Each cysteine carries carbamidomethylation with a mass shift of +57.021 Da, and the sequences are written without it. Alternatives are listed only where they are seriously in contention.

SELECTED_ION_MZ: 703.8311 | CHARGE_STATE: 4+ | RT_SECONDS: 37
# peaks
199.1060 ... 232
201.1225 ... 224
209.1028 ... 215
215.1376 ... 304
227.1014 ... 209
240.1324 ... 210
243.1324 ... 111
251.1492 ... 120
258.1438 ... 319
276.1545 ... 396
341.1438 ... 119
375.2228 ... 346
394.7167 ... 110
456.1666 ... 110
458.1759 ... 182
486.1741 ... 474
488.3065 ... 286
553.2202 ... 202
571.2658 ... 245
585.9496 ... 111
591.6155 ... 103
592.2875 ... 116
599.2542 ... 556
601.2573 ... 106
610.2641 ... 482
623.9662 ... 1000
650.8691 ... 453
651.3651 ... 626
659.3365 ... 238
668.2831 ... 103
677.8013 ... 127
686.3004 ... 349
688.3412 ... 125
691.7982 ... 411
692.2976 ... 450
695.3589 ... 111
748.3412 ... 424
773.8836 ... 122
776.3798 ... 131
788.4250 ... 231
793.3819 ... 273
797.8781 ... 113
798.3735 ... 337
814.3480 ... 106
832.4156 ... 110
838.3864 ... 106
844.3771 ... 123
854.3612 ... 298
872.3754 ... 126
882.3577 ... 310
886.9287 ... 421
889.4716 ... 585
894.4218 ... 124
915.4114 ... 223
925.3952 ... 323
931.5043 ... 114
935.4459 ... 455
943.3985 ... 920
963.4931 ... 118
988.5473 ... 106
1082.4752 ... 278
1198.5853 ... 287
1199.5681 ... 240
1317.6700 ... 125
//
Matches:
1. TSCHISWAPPENDGGSQVTHYIVEK, probability 99%
PTMs: only the fixed ones
Intensity explained: 64%
Cleavages seen: 16 of 24
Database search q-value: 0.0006
Observed mass: 2811.295 Da
Fragment matches: 276.1545 -> y2 | 375.2228 -> y3 | 488.3065 -> y4 | 651.3651 -> y5 | 788.4250 -> y6 | 394.7167 -> y6++ | 889.4716 -> y7 | 988.5473 -> y8 | 1317.6700 -> y12 | 659.3365 -> y12++ | 773.8836 -> y14++ | 838.3864 -> y15++ | 886.9287 -> y16++ | 591.6155 -> y16+++ | 935.4459 -> y17++ | 623.9662 -> y17+++ | 776.3798 -> y21+++ | 486.1741 -> b4 | 599.2542 -> b5 | 686.3004 -> b6 | 872.3754 -> b7 | 943.3985 -> b8 | 258.1438 -> y2-H2O | 668.2831 -> b6-H2O | 854.3612 -> b7-H2O | 925.3952 -> b8-H2O | 458.1759 -> a4 | 571.2658 -> a5 | 844.3771 -> a7 | 915.4114 -> a8 | 199.1060 -> internal-PE-CO | 201.1225 -> internal-IS | 227.1014 -> internal-PE | 251.1492 -> internal-HI | 341.1438 -> internal-PEN | 456.1666 -> internal-PEND | 553.2202 -> internal-PPEND

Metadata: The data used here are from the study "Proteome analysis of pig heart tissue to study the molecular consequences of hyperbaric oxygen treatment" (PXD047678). The origin of the sample is Sus scrofa domesticus. Experimental condition: material: heart tissue (left ventricle); treatment: control (normobaric ventilation); extract: Triton X-100 soluble supernatant. Enzymatic digestion was performed using trypsin. Fragmentation by HCD; spectra measured on Q Exactive.